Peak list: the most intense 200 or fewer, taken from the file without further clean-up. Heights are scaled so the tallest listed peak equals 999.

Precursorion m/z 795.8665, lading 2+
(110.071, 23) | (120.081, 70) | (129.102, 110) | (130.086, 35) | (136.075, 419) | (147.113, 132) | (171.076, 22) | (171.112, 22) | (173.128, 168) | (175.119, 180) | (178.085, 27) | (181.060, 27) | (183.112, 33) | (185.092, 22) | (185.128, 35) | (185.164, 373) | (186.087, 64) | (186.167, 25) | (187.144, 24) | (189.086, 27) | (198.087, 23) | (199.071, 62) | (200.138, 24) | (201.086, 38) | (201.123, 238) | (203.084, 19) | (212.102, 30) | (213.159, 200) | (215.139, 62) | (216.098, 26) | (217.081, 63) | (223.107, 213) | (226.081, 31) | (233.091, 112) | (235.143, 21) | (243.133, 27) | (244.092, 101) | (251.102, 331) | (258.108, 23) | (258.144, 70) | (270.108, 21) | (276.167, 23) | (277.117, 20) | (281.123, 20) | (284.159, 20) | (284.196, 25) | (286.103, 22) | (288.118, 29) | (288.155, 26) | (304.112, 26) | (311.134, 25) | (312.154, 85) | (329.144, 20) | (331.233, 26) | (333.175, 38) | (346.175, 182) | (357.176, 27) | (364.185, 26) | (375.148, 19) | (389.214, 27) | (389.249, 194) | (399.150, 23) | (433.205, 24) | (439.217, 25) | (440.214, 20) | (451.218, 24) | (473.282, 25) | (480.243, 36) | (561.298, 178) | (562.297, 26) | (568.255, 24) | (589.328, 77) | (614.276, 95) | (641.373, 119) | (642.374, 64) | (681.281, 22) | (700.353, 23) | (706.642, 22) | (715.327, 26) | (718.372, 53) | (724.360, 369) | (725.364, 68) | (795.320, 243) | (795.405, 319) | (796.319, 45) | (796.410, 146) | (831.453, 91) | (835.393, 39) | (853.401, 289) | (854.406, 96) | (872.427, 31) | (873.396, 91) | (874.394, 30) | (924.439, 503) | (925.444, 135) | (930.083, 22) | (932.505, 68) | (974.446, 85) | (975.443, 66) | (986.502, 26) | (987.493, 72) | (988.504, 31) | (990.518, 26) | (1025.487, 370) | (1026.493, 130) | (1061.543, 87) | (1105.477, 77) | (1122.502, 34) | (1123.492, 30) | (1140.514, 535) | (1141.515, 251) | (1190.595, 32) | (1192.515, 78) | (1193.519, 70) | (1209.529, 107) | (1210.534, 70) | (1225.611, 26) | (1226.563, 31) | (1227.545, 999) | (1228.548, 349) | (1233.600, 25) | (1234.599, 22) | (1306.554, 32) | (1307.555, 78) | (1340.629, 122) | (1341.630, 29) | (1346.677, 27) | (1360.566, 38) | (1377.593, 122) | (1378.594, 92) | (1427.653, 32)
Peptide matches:
1. YSISN(deam)TAEYGDLTR | 99%
Formula: C68H103N17O27; Precursor error: -1.6 ppm; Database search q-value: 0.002
Marked peaks: y11 at 1227.545, y10 at 1140.514, y8 at 924.439, imm(Y) at 136.075, y9 at 1025.487, y6 at 724.360, y11 isotope at 1228.548, b2 at 251.102, y7 at 853.401, y10 isotope at 1141.515, int(SI) at 201.123, a2 at 223.107, y3 at 389.249, b3-H2O at 346.175, y1 at 175.119, y5 at 561.298, int(SI-CO) at 173.128, y8 isotope at 925.444, y9 isotope at 1026.493, y12 at 1340.629, b2-H2O at 233.091, y11-H2O at 1209.529, y7 isotope at 854.406, y11++ at 614.276, y11-H2O isotope at 1210.534, y6 isotope at 725.364, int(N(deam)T) at 217.081, int(LT) at 215.139, int(N(deam)T-H2O) at 199.071, y7-H2O at 835.393, int(AE) at 201.086, y10-H2O at 1122.502, int(SI-H2O) at 183.112, y13 at 1427.653, y12 isotope at 1341.630, int(N(deam)TA) at 288.118, int(N(deam)T-CO) at 189.086, int(SIS) at 288.155, int(SN(deam)T) at 304.112, y5 isotope at 562.297, b3 at 364.185, b4 at 451.218, int(LT-CO) at 187.144, b4-H2O at 433.205, y2 at 276.167, int(SN(deam)T-H2O) at 286.103, int(N(deam)TA-H2O) at 270.108, int(SN(deam)TA) at 375.148

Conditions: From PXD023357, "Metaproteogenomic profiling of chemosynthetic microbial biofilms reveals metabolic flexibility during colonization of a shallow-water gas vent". The sample: organism: microbial mat metagenome (Epsilon- and Gammaproteobacteria); material: filamentous microbial biofilm; setting: shallow-water marine gas vent, about 3 m depth; extract: total protein, Laemmli buffer and urea, in-gel trypsin digest; method: label-free nanoLC-MS/MS, C18, Q Exactive HF, data-dependent acquisition. For digestion, trypsin was used.